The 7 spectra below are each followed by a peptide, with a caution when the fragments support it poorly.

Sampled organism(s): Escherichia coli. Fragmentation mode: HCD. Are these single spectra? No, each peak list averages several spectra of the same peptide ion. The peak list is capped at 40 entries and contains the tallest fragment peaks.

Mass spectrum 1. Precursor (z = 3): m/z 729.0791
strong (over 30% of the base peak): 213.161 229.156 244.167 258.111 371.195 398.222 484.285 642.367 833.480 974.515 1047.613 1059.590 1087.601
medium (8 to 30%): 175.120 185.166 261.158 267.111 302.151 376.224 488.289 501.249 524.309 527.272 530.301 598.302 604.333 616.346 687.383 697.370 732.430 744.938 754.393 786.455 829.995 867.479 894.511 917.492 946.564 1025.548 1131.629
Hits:
1. LFHEAVGLTGITLTKLDGTAK (confidence 0.99)
Monoisotopic mass: 2184.2154 Da
Matched intensity: 38%
Protein: Signal recognition particle receptor FtsY (ftsY, P10121)
Explained peaks: y10 (1047.61), y8 (833.48), y19^3 (642.37), b3 (398.22), y4 (376.22), y9 (946.56), y6 (604.33), b5 (598.30), b6 (697.37), b7 (754.39), y7 (732.43), y10^2 (524.31), b10 (1025.55), y17^2 (830.00), b8 (867.48), y18^2 (894.51), y15^2 (744.94)

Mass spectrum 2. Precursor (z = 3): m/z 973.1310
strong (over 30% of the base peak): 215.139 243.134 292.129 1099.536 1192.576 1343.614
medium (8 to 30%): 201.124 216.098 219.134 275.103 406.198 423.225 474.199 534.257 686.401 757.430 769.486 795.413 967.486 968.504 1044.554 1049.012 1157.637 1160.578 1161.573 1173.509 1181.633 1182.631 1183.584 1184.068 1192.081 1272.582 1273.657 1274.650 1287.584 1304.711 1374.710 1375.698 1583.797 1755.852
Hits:
1. LEYQWTNNIGDAHTIGTRPDN(+0.98)GMLSL (confidence 0.80)
2. other (confidence 0.20)
Explained peaks: b2 (243.13), a2 (215.14), internal YQ (292.13), y22^2 (1192.58), y21^2 (1099.54), y11 (1161.57), y2 (219.13), y20^2 (1049.01), y13 (1375.70), b3 (406.20), internal TN (216.10), y22-NH3^2 (1184.07), y17 (1755.85), y22-H2O^2 (1183.58), y12 (1274.65), y2-H2O (201.12), b4 (534.26), y15 (1583.80)

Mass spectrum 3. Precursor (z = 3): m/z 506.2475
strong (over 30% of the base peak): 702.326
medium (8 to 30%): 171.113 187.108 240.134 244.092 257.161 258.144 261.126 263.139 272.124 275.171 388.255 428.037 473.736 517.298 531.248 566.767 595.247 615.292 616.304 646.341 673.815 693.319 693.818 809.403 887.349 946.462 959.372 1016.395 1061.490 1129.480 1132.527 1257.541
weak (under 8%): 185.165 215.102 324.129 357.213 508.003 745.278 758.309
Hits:
1. LGDVADHYEELQK (confidence 0.99)
Monoisotopic mass: 1515.7205 Da
Matched intensity: 75%
Protein: Alkyl hydroperoxide reductase C (ahpC, P0AE08)
Explained peaks: y12^2 (702.33), y11^2 (673.82), y9^2 (566.77), b2 (171.11), b10 (1129.48), y6 (809.40), y10^2 (616.30), a3 (258.14), internal DV-CO (187.11), internal GDV (272.12), y7^2 (473.74), y8 (1061.49), y7 (946.46), y9 (1132.53), y2 (275.17), y2-H2O (257.16), y5 (646.34), y3 (388.26), y12-NH3^2 (693.82), y8^2 (531.25), y12-H2O^2 (693.32), y4 (517.30), internal DV (215.10), internal ADH (324.13)

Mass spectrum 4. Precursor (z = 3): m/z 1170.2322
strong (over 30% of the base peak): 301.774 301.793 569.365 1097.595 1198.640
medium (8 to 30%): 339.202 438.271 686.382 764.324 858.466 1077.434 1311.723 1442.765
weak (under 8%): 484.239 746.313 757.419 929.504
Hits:
1. LC(+57.02)SSSTQPASDIYEDEGILMITPAATAPELTAR (confidence 0.90)
Monoisotopic mass: 3507.6749 Da
Matched intensity: 63%
Protein: Leu/Ile/Val-binding protein (livJ, P0AD96)
Explained peaks: y11 (1097.60), y12 (1198.64), b7 (764.32), y6 (686.38), y13 (1311.72), y14 (1442.77), y8 (858.47), y9 (929.50), b7-H2O (746.31), y7 (757.42), internal PASDI (484.24)

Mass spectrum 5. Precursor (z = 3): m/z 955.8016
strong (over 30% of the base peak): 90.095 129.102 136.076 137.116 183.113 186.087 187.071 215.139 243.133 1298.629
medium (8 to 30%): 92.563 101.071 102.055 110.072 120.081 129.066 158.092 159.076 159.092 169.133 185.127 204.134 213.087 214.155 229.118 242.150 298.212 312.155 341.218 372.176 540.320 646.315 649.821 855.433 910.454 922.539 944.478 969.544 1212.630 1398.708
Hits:
1. LEEVN(+0.98)AELEQPDVWNEPERAQALGK (confidence 0.90)
Monoisotopic mass: 2864.3828 Da
Matched intensity: 47%
Protein: Peptide chain release factor RF2 (prfB, P07012)
Explained peaks: b2 (243.13), a2 (215.14), y1-H2O (129.10), b3 (372.18), y2 (204.13), y9 (969.54), Q immonium (101.07), y12 (1398.71), y15^2 (855.43), internal PDV (312.16), y11 (1212.63), E immonium (102.06), internal ALG (242.15), y16-H2O^2 (910.45), W immonium (159.09)

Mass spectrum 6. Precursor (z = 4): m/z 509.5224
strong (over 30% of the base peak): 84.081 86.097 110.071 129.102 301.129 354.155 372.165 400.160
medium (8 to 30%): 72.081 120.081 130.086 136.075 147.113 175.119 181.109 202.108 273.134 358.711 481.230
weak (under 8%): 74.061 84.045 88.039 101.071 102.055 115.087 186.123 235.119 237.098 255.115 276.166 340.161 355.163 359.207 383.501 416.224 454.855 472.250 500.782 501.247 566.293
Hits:
1. KPNPPIKNEADN(+0.98)GLRNTR (confidence 0.75)
2. KPNPPIKNEADNGLRN(+0.98)TR (confidence 0.10)
3. other (confidence 0.15)
Positional isomers that this scan does not fully resolve.
Protein: Peptidyl-prolyl cis-trans isomerase A (ppiA, P0AFL3)
Explained peaks for the leading candidate: K-NH3 immonium (84.08), L/I immonium (86.10), y1 (175.12), y6^2 (358.71), y2 (276.17), E immonium (102.06), E-H2O immonium (84.05), b9-H2O^2 (500.78), y6^2 M+1 (359.21), y7^2 (416.22), D immonium (88.04), T immonium (74.06)

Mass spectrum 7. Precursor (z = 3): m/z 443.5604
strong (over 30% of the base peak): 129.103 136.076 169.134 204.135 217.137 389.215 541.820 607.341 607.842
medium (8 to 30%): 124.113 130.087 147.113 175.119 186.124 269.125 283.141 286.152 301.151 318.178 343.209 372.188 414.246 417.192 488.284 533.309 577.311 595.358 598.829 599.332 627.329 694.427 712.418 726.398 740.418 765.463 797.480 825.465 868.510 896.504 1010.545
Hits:
1. KMTVEYYAPAR (confidence 0.90)
Monoisotopic mass: 1327.6595 Da
Matched intensity: 15%
Protein: Acyl-CoA thioester hydrolase YbgC (ybgC, P0A8Z3)
Explained peaks: Y immonium (136.08), y3 (343.21), y1 (175.12), y4 (414.25), y5 (577.31), b5-H2O^2 (286.15)